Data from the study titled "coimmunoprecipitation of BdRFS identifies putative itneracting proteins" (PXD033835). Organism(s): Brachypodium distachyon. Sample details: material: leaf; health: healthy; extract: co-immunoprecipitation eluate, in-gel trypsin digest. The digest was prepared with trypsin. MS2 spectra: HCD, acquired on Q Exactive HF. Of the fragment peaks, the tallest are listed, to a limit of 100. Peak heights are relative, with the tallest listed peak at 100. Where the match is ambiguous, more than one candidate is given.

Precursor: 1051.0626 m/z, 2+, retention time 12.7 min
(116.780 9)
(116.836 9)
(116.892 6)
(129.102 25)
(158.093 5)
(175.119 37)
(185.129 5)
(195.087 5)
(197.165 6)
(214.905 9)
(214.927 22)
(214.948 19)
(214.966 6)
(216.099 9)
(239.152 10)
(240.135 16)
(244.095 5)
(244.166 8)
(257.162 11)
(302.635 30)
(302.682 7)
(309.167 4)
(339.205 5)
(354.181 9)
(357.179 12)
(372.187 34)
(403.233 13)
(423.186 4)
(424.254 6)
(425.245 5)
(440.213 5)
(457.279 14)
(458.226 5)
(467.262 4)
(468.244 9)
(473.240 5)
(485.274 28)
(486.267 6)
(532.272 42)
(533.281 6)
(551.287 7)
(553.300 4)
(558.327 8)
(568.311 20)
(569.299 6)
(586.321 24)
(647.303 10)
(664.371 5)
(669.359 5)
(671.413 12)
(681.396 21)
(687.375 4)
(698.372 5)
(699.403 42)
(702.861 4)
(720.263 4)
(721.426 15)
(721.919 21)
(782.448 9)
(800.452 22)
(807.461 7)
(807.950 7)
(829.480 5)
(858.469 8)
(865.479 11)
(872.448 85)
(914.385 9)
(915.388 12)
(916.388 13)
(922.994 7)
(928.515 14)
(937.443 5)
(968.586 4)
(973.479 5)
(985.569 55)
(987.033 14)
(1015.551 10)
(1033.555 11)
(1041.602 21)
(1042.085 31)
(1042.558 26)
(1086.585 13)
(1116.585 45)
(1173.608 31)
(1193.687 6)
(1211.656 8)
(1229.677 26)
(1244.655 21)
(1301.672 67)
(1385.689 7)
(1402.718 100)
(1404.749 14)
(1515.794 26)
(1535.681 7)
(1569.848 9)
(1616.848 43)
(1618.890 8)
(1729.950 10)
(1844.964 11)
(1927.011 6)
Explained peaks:
- 175.119: y1
- 403.233: y3
- 532.272: y4
- 647.303: y5
- 872.448: y7
- 1086.585: y9
- 1173.608: y10
- 1244.655: y11
- 1301.672: y12
- 1402.718: y13
- 1515.794: y14
- 1616.848: y15
- 1729.950: y16
- 865.479: y16^2+
- 1844.964: y17
- 922.994: y17^2+
- 257.162: b2
- 372.187: b3
- 485.274: b4
- 586.321: b5
- 699.403: b6
- 800.452: b7
- 928.515: b9
- 1015.551: b10
- 1116.585: b11
- 1229.677: b12
- 1569.848: b15
- 1927.011: b18
- 158.093: y1-NH3
- 1385.689: y13-NH3
- 239.152: b2-H2O
- 240.135: b2-NH3
- 354.181: b3-H2O
- 467.262: b4-H2O
- 468.244: b4-NH3
- 568.311: b5-H2O
- 569.299: b5-NH3
- 681.396: b6-H2O
- 782.448: b7-H2O
- 1211.656: b12-H2O
- 457.279: a4
- 558.327: a5
- 671.413: a6
- 1042.558: precursor-NH3^2+
- 216.099: internal-GAS
- 244.095: internal-QD
- 357.179: internal-QDI
- 458.226: internal-QDIT
Best match: KQDITITGASTLPKDEVER
Posterior probability: 99%
Modified residues: none; Calculated mass: 2100.1063 Da; Explained intensity: 66%; Bond coverage: 15 of 18; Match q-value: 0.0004; Source protein: Uncharacterized protein (LOC100842588, I1ITD0); Protein's organism: Brachypodium distachyon; Observed mass: 2100.111 Da